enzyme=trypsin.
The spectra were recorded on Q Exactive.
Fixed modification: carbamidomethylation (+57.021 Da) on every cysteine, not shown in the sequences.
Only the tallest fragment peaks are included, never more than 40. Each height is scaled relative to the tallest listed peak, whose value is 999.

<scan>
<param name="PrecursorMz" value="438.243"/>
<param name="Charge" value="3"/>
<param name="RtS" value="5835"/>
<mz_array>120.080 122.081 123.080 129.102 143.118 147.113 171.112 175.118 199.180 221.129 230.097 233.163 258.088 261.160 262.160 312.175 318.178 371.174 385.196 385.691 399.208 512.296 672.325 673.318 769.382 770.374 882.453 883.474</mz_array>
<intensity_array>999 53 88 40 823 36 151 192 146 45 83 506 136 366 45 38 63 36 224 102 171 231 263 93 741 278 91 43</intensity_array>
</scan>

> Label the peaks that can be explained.
y1 +R 175.118; y2 +H 312.175; y3 +S 399.208; y4 +L 512.296; y5 +C 672.325; y6 +P 769.382; y6^2 385.196; y7 +L 882.453; b2 +GL 171.112; b3 +F 318.178; a2 143.118; int. PC-CO 230.097; int. LF-CO 233.163; int. PC 258.088; int. LF 261.160; int. LPC 371.174; imm F 120.080

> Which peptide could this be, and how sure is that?
1. GLFLLPCLSHR	99%

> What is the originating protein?
Metalloreductase STEAP3 (Steap3, Q5RKL5), residues 447 to 457.

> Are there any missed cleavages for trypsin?
Count: 0.

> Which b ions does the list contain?
b2 and b3.

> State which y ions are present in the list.
y1, y2, y3, y4, y5, y6 and y7.